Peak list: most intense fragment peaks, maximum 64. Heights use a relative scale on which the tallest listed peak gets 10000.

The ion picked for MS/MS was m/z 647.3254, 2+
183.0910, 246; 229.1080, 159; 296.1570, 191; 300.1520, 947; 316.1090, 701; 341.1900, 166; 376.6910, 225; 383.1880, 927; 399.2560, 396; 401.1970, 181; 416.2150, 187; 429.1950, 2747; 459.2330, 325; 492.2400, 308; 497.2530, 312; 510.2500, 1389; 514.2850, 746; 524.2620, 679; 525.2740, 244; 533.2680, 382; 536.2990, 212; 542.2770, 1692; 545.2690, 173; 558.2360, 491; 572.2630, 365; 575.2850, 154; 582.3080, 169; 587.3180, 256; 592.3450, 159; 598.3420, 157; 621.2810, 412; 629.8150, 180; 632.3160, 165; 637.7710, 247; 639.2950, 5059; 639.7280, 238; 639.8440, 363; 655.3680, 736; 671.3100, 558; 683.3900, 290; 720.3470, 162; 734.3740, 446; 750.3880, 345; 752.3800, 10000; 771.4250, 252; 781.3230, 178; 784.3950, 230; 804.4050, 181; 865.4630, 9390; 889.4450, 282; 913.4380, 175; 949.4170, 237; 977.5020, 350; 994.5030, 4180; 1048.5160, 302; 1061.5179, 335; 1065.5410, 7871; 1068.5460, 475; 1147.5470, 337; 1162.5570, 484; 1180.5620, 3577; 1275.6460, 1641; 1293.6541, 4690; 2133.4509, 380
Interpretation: LDAELIEEFSK [99%]
Molecular formula: C58H92N12O21; Monoisotopic mass: 1292.6500 Da; Precursor mass error: -10.6 ppm; Organism: Periconia digitata; Observed mass: 1292.636 Da; Termini: one end was not made by the enzyme; Residues the ladder does not order: F9-S10
Labelled peaks: [(510.2500, "y4"), (639.2950, "y5 +E"), (752.3800, "y6 +I"), (376.6910, "y6²⁺"), (865.4630, "y7 +L"), (994.5030, "y8 +E"), (1065.5410, "y9 +A"), (533.2680, "y9²⁺"), (1180.5620, "y10 +D"), (300.1520, "b3 +LDA"), (429.1950, "b4 +E"), (542.2770, "b5 +L"), (655.3680, "b6 +I"), (784.3950, "b7 +E"), (913.4380, "b8 +E"), (1147.5470, "b10 +FS"), (492.2400, "y4-H2O"), (621.2810, "y5-H2O"), (734.3740, "y6-H2O"), (1048.5160, "y9-NH3"), (1162.5570, "y10-H2O"), (524.2620, "b5-H2O"), (401.1970, "a4"), (514.2850, "a5"), (1293.6541, "precursor"), (316.1090, "int(DAE)")]

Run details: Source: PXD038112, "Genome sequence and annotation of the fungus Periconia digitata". The sample is from Periconia digitata. Proteolytic enzyme: trypsin. These spectra were measured on timsTOF Pro.